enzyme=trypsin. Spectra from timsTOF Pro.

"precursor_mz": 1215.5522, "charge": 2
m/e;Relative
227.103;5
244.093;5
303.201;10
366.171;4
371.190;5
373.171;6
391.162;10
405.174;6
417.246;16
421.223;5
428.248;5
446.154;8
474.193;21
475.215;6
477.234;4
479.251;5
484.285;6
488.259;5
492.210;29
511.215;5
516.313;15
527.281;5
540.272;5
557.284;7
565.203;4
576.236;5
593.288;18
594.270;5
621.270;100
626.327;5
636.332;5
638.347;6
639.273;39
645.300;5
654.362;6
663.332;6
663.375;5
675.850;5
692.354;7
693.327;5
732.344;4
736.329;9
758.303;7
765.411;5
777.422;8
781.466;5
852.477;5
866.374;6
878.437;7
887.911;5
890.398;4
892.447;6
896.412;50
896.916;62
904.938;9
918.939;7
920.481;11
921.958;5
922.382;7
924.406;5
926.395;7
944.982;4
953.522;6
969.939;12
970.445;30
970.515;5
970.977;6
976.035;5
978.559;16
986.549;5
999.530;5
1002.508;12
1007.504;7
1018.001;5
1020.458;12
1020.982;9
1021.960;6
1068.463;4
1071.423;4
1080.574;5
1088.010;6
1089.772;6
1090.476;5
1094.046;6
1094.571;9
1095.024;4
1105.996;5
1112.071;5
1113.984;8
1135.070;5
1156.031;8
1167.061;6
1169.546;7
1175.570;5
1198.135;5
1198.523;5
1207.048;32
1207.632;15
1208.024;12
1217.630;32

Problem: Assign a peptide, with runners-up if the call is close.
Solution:
#1 DQFTFPEGPANGYNDNFVNVGK (0.99)

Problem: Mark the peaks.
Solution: y3 303.201; y4 417.246; y5 516.313; y6 663.375; y7 777.422; y8 892.447; y10 1169.546; y17(2+) 896.412; y18(2+) 969.939; y19(2+) 1020.458; b2 244.093; b3 391.162; b4 492.210; b5 639.273; b6 736.329; b8 922.382; b10 1090.476; y17-NH3(2+) 887.911; b4-H2O 474.193; b5-H2O 621.270; parent-NH3(2+) 1207.048; int(PE) 227.103; int(TFPE) 475.215; y17(2+) M+1 896.916

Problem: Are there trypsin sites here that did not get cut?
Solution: No missed cleavages.